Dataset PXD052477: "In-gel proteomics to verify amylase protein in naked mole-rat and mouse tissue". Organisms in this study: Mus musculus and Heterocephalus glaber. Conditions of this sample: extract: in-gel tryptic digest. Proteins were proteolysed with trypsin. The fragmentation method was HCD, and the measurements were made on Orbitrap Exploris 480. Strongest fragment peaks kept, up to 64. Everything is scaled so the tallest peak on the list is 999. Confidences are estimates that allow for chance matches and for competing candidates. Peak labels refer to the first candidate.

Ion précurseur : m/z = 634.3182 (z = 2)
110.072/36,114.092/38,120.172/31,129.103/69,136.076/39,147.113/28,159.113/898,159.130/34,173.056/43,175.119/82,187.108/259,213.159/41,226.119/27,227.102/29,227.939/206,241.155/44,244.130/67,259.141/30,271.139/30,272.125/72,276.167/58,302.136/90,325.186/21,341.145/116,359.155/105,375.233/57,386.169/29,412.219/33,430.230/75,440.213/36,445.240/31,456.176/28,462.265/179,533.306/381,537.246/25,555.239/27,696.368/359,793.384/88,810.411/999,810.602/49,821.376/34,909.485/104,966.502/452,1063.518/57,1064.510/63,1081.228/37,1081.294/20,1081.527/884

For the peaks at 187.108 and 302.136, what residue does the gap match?
Measured gap 115.028 versus residue mass 115.027: a match to aspartate (D).

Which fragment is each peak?
  136.076 immonium Y
  159.113 a2
  173.056 internal-DG
  175.119 y1
  187.108 b2
  259.141 y2-NH3
  271.139 internal-GVN
  272.125 internal-VDG
  276.167 y2
  302.136 b3
  341.145 b4-H2O
  359.155 b4
  375.233 y3
  386.169 internal-DGVN
  440.213 b5-H2O
  445.240 y4-NH3
  462.265 y4
  533.306 y5
  555.239 b6-NH3
  696.368 y6
  793.384 y7-NH3
  810.411 y7
  909.485 y8
  966.502 y9
  1063.518 y10-H2O
  1064.510 y10-NH3
  1081.527 y10

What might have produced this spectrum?
SVDGVNYASVTR, very high

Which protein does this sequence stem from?
Cathepsin Z (CTSZ, A0A0P6IZ31, Heterocephalus glaber), residues 69 to 80 (shared; other genes: 1).